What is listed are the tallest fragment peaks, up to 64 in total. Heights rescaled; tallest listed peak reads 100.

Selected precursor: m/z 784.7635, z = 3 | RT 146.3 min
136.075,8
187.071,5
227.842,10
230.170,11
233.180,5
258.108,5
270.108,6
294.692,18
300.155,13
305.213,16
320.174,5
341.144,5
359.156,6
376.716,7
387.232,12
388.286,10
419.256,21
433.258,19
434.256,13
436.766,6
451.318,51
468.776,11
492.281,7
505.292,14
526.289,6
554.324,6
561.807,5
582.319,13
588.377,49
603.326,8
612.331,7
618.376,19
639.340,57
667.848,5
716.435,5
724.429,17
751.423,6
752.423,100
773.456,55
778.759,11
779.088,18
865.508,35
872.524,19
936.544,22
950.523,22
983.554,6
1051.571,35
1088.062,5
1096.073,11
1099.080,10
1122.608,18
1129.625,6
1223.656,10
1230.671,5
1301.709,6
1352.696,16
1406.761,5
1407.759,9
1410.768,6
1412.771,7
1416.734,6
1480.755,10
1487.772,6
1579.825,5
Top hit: (tmtpro)-NYGILADATEQVGQHK(tmtpro)
Conf.: firm, 99%
Modified residues: a TMTpro tag on the N-terminus and a TMTpro tag on K16
Chemical formula: C91[13C]14H168N24[15N]4O32
Calculated mass: 2351.2731 Da
Explained intensity: 75%
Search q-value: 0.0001
Protein match: Apoptosis inhibitor 5 (API5, Q9BZZ5)
Location: 10-25
Species: Homo sapiens
Neutral mass: 2351.269 Da
Explained peaks:
- 451.318: y1
- 588.377: y2
- 294.692: y2++
- 716.435: y3
- 773.456: y4
- 387.232: y4++
- 872.524: y5
- 436.766: y5++
- 1129.625: y7
- 1230.671: y8
- 1301.709: y9
- 1416.734: y10
- 1487.772: y11
- 419.256: b1
- 582.319: b2
- 639.340: b3
- 752.423: b4
- 865.508: b5
- 936.544: b6
- 1051.571: b7
- 1122.608: b8
- 1223.656: b9
- 1352.696: b10
- 1480.755: b11
- 1579.825: b12
- 983.554: y6-NH3
- 492.281: y6-NH3++
- 554.324: a2
- 724.429: a4
- 778.759: parent-H2O+++
- 779.088: parent-NH3+++
- 187.071: int. AD
- 258.108: int. EQ
- 300.155: int. LAD
- 341.144: int. TEQ-H2O
- 359.156: int. TEQ
- 136.075: immonium Y
- 305.213: whole tag

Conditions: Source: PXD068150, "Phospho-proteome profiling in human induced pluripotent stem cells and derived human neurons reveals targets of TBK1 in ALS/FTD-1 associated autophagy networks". The sample was obtained from Homo sapiens. Conditions of this sample: method: TMTpro 18-plex, Orbitrap HCD MS2. Peptides were generated by digestion with trypsin. Fragmented by HCD.